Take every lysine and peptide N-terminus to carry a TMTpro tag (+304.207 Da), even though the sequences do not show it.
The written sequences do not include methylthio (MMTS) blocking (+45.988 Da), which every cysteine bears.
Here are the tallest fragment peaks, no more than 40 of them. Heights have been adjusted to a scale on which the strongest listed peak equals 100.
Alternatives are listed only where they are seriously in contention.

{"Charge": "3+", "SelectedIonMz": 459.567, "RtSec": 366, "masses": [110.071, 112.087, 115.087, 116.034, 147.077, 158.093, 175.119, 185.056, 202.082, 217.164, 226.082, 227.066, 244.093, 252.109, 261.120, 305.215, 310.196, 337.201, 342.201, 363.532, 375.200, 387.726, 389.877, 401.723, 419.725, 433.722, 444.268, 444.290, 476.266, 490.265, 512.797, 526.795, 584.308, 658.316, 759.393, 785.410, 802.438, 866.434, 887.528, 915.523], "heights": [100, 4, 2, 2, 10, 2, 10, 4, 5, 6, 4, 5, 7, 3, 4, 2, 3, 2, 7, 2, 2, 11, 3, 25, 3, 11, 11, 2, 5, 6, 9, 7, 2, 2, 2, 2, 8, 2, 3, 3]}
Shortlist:
  RM[+15.9949]EELHNQ, 95%
PTMs: oxidation on M2 | Theoretical neutral mass: 1375.6839 Da | Share of listed intensity explained: 53% | Bond coverage: 4 of 7 | Peptide ends: one end was not made by the enzyme | Order taken from the database: R1-E4
Peak assignments:
  110.071 imm. H
  112.087 imm. R-NH3
  147.077 y1
  244.093 y2-NH3
  252.109 internal HN
  261.120 y2
  305.215 tag ion
  433.722 b4++
  490.265 b5++
  802.438 b4-CH4SO
  866.434 b4
  915.523 b5-CH4SO

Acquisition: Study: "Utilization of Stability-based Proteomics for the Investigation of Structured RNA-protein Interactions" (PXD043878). Species sampled: Homo sapiens. Proteolysis was carried out with trypsin. Instrument: Orbitrap Exploris 480 (fragmentation by HCD).